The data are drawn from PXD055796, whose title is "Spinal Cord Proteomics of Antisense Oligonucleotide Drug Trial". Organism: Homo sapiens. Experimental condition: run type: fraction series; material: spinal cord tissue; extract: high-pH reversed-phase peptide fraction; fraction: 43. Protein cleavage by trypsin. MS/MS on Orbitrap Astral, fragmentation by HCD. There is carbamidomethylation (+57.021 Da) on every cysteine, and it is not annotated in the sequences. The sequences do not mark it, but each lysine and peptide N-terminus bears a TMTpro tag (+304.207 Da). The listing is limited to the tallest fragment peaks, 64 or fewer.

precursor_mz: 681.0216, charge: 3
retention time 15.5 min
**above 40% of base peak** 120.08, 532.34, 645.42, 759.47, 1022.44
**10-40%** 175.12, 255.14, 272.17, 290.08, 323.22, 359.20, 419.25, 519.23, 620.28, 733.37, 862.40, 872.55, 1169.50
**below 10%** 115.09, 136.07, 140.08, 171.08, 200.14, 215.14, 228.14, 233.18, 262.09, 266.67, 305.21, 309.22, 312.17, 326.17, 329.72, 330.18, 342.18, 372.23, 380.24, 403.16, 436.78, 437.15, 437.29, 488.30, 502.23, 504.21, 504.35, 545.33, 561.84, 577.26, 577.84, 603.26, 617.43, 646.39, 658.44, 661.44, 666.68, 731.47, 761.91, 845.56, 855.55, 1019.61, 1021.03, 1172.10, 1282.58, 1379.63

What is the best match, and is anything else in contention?
NLLNLFCELTCSPR (99%)

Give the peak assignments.
120.08 immonium F, 175.12 y1+, 200.14 internal-LN-CO, 215.14 internal-LT, 228.14 internal-LN, 255.14 y2-NH3+, 262.09 internal-TC, 272.17 y2+, 290.08 internal-CE, 305.21 tag ion, 342.18 y3-NH3+, 359.20 y3+, 403.16 internal-CEL, 419.25 b1+, 437.15 internal-FCE, 504.21 internal-CELT, 504.35 a2+, 519.23 y4+, 532.34 b2+, 603.26 y5-NH3+, 617.43 a3+, 620.28 y5+, 645.42 b3+, 731.47 a4+, 733.37 y6+, 759.47 b4+, 862.40 y7+, 872.55 b5+, 1019.61 b6+, 1021.03 precursor++, 1022.44 y8+, 1169.50 y9+, 1282.58 y10+, 1379.63 y11-NH3+

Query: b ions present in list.
b1, b2, b3, b4, b5 and b6.

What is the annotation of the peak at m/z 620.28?
The peak at m/z 620.28 is y5+: the last 5 residues (TCSPR), charge 1+.

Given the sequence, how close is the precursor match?
We calculate m/z 681.0225, so the error is -1.3 ppm.